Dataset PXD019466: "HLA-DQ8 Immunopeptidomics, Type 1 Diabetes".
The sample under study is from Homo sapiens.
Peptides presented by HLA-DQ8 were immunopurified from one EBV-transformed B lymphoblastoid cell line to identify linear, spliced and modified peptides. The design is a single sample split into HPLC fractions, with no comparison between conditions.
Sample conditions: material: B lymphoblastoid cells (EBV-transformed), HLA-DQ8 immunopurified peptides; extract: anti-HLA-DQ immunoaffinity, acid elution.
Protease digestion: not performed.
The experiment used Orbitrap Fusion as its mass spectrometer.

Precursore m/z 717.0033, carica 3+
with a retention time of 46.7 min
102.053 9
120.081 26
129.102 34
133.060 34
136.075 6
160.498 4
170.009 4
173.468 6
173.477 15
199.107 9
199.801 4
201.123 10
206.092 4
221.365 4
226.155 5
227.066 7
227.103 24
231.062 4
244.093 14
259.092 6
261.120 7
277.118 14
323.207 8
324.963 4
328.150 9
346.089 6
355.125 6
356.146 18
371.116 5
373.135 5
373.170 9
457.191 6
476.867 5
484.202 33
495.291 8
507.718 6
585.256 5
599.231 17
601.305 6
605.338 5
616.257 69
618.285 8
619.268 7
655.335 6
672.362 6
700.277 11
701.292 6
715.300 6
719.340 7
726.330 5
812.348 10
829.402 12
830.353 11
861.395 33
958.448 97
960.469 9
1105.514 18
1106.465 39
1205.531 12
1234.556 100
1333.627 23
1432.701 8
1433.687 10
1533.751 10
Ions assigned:
120.08	imm. F
133.06	y1
199.11	TP internal
201.12	VT internal
226.16	b2
227.10	PE internal
244.09	y2-NH3
259.09	EE internal
261.12	y2
277.12	EF internal
323.21	b3
328.15	TPE internal
356.15	PEE internal
373.14	y3-NH3
457.19	TPEE internal
484.20	PEEQ internal
599.23	y5-NH3
616.26	y5
655.34	b7
700.28	y6-NH3
829.40	b9
958.45	b10
1105.51	b11
1234.56	b12
1333.63	b13
1432.70	b14
1533.75	b15
ID: KPPSSGTSSEFEVVTPEEQN - 99%
Modifications: none
Calculated monoisotopic mass: 2147.9859 Da
Precursor mass error: +1.0 ppm
Explained intensity: 64%
Source protein: TNFAIP3-interacting protein 1 (TNIP1, Q15025)
Measured neutral mass: 2147.988 Da